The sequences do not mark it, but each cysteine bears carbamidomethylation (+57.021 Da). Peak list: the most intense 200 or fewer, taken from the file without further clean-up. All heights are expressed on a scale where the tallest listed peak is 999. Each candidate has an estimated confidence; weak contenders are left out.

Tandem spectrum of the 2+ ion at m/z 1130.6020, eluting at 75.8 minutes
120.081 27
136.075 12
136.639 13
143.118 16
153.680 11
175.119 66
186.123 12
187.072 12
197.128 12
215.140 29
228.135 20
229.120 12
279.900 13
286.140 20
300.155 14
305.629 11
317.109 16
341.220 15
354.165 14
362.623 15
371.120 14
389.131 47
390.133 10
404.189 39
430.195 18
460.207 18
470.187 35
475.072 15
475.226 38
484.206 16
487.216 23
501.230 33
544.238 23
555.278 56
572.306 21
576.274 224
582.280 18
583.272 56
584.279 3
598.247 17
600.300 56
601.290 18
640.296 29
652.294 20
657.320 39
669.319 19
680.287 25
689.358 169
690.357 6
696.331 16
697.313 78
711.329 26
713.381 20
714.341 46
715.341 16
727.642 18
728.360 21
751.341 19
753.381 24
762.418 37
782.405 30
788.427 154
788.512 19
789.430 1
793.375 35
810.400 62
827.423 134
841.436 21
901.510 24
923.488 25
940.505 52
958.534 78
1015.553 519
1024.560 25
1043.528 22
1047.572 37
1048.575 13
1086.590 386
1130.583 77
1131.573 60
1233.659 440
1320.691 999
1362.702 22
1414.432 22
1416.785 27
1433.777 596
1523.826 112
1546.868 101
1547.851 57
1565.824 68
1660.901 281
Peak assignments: 175.119 -> y(1) +R | 404.189 -> y(3) +ND | 475.226 -> y(4) +A | 576.274 -> y(5) +T | 689.358 -> y(6) +I | 788.427 -> y(7) +V | 901.510 -> y(8) +I | 958.534 -> y(9) +G | 1015.553 -> y(10) +G | 1086.590 -> y(11) +A | 1233.659 -> y(12) +F | 1320.691 -> y(13) +S | 1433.777 -> y(14) +L | 1546.868 -> y(15) +L | 1660.901 -> y(16) +N | 487.216 -> b(5) | 600.300 -> b(6) +L | 714.341 -> b(7) +N | 827.423 -> b(8) +L | 940.505 -> b(9) +L | 470.187 -> b(5)-NH3 | 583.272 -> b(6)-NH3 | 696.331 -> b(7)-H2O | 697.313 -> b(7)-NH3 | 810.400 -> b(8)-NH3 | 923.488 -> b(9)-NH3 | 143.118 -> a(2) | 572.306 -> a(6) | 197.128 -> internal IT-H2O | 215.140 -> internal IT | 228.135 -> internal NL | 317.109 -> internal SDN | 341.220 -> internal LNL | 430.195 -> internal SDNL | 120.081 -> immonium F | 584.279 -> b(6)-NH3 13C | 690.357 -> y(6) 13C | 715.341 -> b(7) 13C | 789.430 -> y(7) 13C
Proposed sequence: VASDNLNLLSFAGGIVITANDR
Confidence: almost certain, 99%
Mods: none
Formula: C98H162N28O33
Intensity explained: 78%
Backbone bonds with an ion: 16 of 21
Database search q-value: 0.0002
Measured neutral mass: 2259.189 Da
Specificity: one end was not made by the enzyme

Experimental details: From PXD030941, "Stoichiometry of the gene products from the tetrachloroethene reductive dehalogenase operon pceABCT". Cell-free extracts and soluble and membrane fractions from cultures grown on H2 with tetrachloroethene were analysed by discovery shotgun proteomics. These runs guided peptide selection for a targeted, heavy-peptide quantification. Sonication lysis, ultracentrifugation into soluble and membrane fractions, RapiGest, reduction/alkylation, Trypsin/LysC digestion, C18 stage tip; nanoLC C18 150 min gradient on Orbitrap Exploris 480, DDA top10 HCD. The digest was prepared with trypsin. These spectra were measured on Orbitrap Exploris 480.